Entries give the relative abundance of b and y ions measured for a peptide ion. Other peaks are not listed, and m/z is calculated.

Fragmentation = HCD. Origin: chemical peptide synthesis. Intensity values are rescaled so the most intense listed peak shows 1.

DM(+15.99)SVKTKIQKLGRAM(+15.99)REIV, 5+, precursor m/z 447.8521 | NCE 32
  118.086; 0.584 y1
  231.170; 0.044 y2
  263.070; 0.208 b2
  350.102; 0.059 b3
  354.203; 0.123 y9+++
  474.258; 0.825 y8++
  477.282; 0.197 y12+++
  519.980; 0.192 y13+++
  530.800; 1.000 y9++
  553.663; 0.407 y14+++
  594.848; 0.372 y10++
  596.361; 0.509 y15+++
  658.877; 0.189 y11++
  715.419; 0.152 y12++
  779.466; 0.073 y13++
  829.990; 0.063 y14++

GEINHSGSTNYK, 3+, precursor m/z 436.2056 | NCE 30
  147.113; 0.524 y1
  187.071; 0.583 b2
  310.176; 0.270 y2
  447.209; 0.956 y8++
  504.231; 1.000 y9++
  560.773; 0.791 y10++
  669.320; 0.401 y6
  756.352; 0.837 y7
  893.411; 0.166 y8

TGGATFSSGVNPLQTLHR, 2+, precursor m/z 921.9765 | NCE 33
  159.076; 0.078 b2
  175.119; 0.317 y1
  216.098; 0.261 b3
  287.135; 0.164 b4
  312.178; 0.202 y2
  388.183; 0.107 b5
  425.262; 0.141 y3
  526.310; 0.345 y4
  535.251; 0.070 b6
  622.283; 0.020 b7
  654.368; 0.205 y5
  654.855; 0.015 y12++
  728.389; 0.027 y13++
  767.452; 0.068 y6
  778.913; 0.075 y14++
  864.505; 1.000 y7
  978.548; 0.782 y8
  1077.616; 0.170 y9
  1134.638; 0.537 y10
  1221.670; 0.526 y11
  1308.702; 0.790 y12
  1455.770; 0.282 y13
  1556.818; 0.095 y14

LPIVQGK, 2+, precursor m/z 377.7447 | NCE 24
  147.113; 0.214 y1
  211.144; 0.470 b2
  321.203; 0.061 y6++
  324.228; 0.137 b3
  431.261; 0.265 y4
  544.345; 1.000 y5

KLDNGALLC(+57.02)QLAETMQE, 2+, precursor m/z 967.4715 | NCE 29
  148.060; 0.064 y1
  242.186; 0.077 b2
  276.119; 1.000 y2
  357.213; 0.104 b3
  407.159; 0.396 y3
  413.245; 0.039 b8++
  493.260; 0.077 b9++
  508.207; 0.179 y4
  557.290; 0.219 b10++
  599.315; 0.277 b6
  613.832; 0.305 b11++
  637.250; 0.120 y5
  649.350; 0.204 b12++
  708.287; 0.097 y6
  712.399; 0.548 b7
  713.872; 0.108 b13++
  764.395; 0.326 b14++
  825.483; 0.783 b8
  949.430; 0.047 y8
  985.514; 0.281 b9
  1109.460; 0.045 y9
  1113.572; 0.356 b10
  1226.656; 0.518 b11
  1297.693; 0.276 b12
  1426.736; 0.242 b13
  1527.784; 0.065 b14
  1658.824; 0.043 b15

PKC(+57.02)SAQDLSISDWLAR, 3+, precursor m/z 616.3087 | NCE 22
  175.119; 0.051 y1
  246.156; 0.097 y2
  359.240; 0.035 y3
  374.193; 0.040 y6++
  394.174; 0.184 b7++
  430.735; 0.114 y7++
  450.716; 0.370 b8++
  474.251; 0.039 y8++
  494.232; 0.337 b9++
  545.319; 0.134 y4
  550.774; 0.299 b10++
  594.290; 0.214 b11++
  651.803; 0.261 b12++
  660.346; 0.296 y5
  672.313; 0.046 b6
  747.378; 1.000 y6
  787.340; 0.103 b7
  860.462; 0.287 y7
  900.424; 0.099 b8
  947.495; 0.546 y8
  987.456; 0.115 b9
  1060.579; 0.043 y9
  1100.541; 0.040 b10

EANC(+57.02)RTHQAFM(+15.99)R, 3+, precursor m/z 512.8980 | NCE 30
  175.119; 0.185 y1
  201.087; 0.162 b2
  235.115; 0.025 y3++
  315.130; 0.024 b3
  322.154; 0.077 y2
  334.663; 0.033 y5++
  403.192; 0.163 y6++
  435.188; 0.398 b7++
  453.716; 0.083 y7++
  469.223; 0.259 y3
  499.217; 0.467 b8++
  531.767; 0.145 y8++
  534.736; 0.227 b9++
  540.260; 0.738 y4
  608.270; 0.060 b10++
  611.782; 0.347 y9++
  631.262; 0.064 b5
  668.318; 0.592 y5
  668.804; 1.000 y10++
  681.788; 0.024 b11++
  704.322; 0.375 y11++
  732.309; 0.120 b6
  805.377; 0.036 y6
  869.368; 0.259 b7
  906.425; 0.025 y7

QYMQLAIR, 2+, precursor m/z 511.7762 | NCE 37
  175.119; 0.392 y1
  288.203; 0.135 y2
  292.129; 0.063 b2
  359.240; 0.462 y3
  423.170; 0.086 b3
  472.324; 0.585 y4
  600.383; 0.601 y5
  731.423; 1.000 y6
  894.487; 0.154 y7

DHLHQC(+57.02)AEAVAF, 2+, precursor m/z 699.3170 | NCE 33
  166.086; 0.299 y1
  237.123; 0.213 y2
  253.093; 0.087 b2
  366.177; 0.048 b3
  396.166; 0.185 b6++
  431.685; 0.317 b7++
  496.206; 0.984 b8++
  503.236; 0.107 b4
  516.732; 0.016 y9++
  531.725; 1.000 b9++
  581.259; 0.068 b10++
  616.777; 0.019 b11++
  631.295; 0.103 b5
  791.325; 0.065 b6
  862.362; 0.055 b7
  991.405; 0.115 b8
  1062.442; 0.253 b9
  1161.511; 0.038 b10